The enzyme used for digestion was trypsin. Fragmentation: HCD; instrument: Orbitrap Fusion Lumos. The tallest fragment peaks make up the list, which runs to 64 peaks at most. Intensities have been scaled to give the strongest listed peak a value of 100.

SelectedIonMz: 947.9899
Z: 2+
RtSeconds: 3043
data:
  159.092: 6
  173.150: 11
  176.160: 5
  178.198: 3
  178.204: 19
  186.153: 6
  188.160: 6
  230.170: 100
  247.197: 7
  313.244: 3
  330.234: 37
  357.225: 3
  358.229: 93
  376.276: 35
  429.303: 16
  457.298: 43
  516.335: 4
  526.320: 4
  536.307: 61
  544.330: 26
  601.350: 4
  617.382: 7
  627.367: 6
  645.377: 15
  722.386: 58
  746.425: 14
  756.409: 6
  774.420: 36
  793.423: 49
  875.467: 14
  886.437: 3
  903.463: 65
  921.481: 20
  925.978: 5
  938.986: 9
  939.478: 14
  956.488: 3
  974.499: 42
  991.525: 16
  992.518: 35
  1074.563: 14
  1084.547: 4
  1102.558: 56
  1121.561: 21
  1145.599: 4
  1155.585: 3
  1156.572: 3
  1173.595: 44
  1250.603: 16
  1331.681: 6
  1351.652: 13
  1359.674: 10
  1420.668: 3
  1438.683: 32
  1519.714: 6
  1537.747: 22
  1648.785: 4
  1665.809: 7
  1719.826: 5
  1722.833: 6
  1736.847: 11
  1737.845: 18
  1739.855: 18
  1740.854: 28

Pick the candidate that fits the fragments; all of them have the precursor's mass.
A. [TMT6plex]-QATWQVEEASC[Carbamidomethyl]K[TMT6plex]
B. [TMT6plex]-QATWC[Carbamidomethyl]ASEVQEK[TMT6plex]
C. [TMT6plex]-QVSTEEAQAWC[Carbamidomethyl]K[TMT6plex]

The answer is C.

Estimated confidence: 99%
Peak assignments: W immonium (159.092), tag ion (230.170), a1 (330.234), b1 (358.229), y1 (376.276), a2 (429.303), b2 (457.298), a3 (516.335), b3-H2O (526.320), y2 (536.307), b3 (544.330), a4 (617.382), b4-H2O (627.367), b4 (645.377), y3 (722.386), a5 (746.425), b5-H2O (756.409), b5 (774.420), y4 (793.423), a6 (875.467), b6-NH3 (886.437), b6 (903.463), y5 (921.481), precursor-H2O++ (938.986), precursor-NH3++ (939.478), b7-H2O (956.488), b7 (974.499), y6 (992.518), a8 (1074.563), b8-H2O (1084.547), b8 (1102.558), y7 (1121.561), a9 (1145.599), b9-H2O (1155.585), b9-NH3 (1156.572), b9 (1173.595), y8 (1250.603), a10 (1331.681), y9 (1351.652), b10 (1359.674), y10-H2O (1420.668), y10 (1438.683), b11 (1519.714), y11 (1537.747)